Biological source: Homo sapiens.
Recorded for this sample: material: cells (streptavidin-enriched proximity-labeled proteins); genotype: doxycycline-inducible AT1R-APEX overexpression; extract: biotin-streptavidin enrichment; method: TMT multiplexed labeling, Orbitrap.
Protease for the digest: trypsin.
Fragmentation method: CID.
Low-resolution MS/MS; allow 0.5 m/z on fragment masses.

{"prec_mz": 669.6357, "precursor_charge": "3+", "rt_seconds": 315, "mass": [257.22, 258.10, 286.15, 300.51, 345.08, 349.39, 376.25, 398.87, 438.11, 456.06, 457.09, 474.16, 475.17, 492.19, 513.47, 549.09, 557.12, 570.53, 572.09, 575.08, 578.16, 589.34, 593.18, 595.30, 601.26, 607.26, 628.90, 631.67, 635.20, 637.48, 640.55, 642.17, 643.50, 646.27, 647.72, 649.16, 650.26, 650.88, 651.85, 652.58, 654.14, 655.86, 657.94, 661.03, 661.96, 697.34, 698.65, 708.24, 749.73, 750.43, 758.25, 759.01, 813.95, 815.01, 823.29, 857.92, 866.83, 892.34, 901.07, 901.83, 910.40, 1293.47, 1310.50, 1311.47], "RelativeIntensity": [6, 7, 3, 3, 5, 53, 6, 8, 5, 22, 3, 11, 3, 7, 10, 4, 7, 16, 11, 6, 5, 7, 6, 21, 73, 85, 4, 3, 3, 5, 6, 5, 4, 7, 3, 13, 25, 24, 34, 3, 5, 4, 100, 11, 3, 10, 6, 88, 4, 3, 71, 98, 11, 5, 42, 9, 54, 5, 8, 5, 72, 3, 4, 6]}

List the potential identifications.
STSSETDC[Carbamidomethyl]NDNVPSHK[TMT6plex] - confident, 99%

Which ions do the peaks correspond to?
b7 = 708.24; y14+++ = 607.26; y6 = 910.40; y11++ = 758.25; y13++ = 866.83; y4++ = 349.39; y12++ = 823.29; y9++ = 650.26; y6++ = 456.06; y8++ = 570.53; y13-H2O+++ = 572.09; y12-H2O++ = 813.95; b5-H2O = 474.16; y2 or y7++ = 513.47; y4 = 697.34; y5++ = 398.87; b5 = 492.19; b3-H2O = 258.10; y1 = 376.25; y2++ = 257.22; b6 = 593.18; b4-H2O = 345.08; b12++ = 655.86; b12 = 1310.50; b5-H2O 13C = 475.17

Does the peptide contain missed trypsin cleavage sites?
Missed cleavages: none.